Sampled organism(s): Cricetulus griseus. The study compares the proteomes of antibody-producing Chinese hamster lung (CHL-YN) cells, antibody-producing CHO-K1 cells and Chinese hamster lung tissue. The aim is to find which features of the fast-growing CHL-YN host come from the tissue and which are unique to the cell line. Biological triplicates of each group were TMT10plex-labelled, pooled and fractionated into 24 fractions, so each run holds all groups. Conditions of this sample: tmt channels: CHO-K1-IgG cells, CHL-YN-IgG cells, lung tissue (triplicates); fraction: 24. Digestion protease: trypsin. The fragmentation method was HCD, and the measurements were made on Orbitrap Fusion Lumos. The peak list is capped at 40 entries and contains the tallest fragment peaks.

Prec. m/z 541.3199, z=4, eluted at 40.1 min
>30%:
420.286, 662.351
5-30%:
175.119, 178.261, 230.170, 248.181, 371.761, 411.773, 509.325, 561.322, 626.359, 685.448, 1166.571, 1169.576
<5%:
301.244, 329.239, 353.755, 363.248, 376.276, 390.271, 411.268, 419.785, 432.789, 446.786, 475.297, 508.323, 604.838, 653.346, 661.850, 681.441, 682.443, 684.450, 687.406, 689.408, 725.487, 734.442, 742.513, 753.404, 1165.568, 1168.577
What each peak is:
y1: 175.119
intact tag: 230.170
y4-17^2: 363.248
y4^2: 371.761
b3^2: 411.268
y5-17^2: 411.773
y5^2: 420.286
b4^2: 446.786
b5^2: 475.297
b7^2: 561.322
b8^2: 604.838
b9-18^2: 653.346
b9^2: 662.351
y4-17: 725.487
y4: 742.513
First choice: [+229.1629]-K[+229.1629]FSAGGDSDPPLK[+229.1629]R
Assignment confidence: 99%
Mods: a TMT 6/10/11-plex tag on the N-terminus, a TMT 6/10/11-plex tag on K1 and a TMT 6/10/11-plex tag on K13 | Formula: C88[13C]12H163N22[15N]3O27 | Theoretical neutral mass: 2161.2464 Da | Error: +1.9 ppm | Matched intensity: 66% | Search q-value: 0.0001 | Precursor neutral mass: 2161.250 Da | Order taken from the database: K1-S3, G6-D7, P11-K13